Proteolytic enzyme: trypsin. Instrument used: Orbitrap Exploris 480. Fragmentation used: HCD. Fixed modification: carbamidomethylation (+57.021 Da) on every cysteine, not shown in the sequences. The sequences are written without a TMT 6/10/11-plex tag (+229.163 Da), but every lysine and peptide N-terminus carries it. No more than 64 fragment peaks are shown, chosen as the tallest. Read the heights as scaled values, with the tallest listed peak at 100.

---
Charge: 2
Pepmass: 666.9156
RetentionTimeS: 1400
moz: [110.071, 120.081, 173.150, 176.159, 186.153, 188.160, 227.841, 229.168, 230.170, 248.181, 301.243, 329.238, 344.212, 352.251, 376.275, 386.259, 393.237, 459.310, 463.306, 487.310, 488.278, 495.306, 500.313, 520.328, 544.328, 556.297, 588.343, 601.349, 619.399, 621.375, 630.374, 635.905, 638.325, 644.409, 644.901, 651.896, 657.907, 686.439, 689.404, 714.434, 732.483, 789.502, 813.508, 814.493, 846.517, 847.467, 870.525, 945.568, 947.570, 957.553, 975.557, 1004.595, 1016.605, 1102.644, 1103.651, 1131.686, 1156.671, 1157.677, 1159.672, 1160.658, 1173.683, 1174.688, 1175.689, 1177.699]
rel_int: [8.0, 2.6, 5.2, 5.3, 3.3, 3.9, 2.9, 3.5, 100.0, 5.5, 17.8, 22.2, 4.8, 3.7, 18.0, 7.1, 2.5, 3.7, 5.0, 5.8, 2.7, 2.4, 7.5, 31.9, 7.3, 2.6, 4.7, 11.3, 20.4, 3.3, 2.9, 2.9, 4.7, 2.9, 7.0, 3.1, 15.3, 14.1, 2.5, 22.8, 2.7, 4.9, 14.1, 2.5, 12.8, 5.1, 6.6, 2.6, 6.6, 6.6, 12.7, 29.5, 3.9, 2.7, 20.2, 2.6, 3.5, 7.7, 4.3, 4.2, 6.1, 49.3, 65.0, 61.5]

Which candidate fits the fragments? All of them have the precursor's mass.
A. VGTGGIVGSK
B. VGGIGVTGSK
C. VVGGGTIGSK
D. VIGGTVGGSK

Candidate A: VGTGGIVGSK.

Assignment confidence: 99%
Fragment matches:
intact tag 230.170
a1+ 301.243
b1+ 329.238
y1+ 376.275
b2+ 386.259
a3+ 459.310
y2+ 463.306
b3+ 487.310
y3+ 520.328
b4+ 544.328
b5+ 601.349
y4+ 619.399
parent-H2O++ 657.907
a6+ 686.439
b6+ 714.434
y5+ 732.483
y6+ 789.502
b7+ 813.508
y7+ 846.517
b8+ 870.525
y8+ 947.570
b9+ 957.553
y9+ 1004.595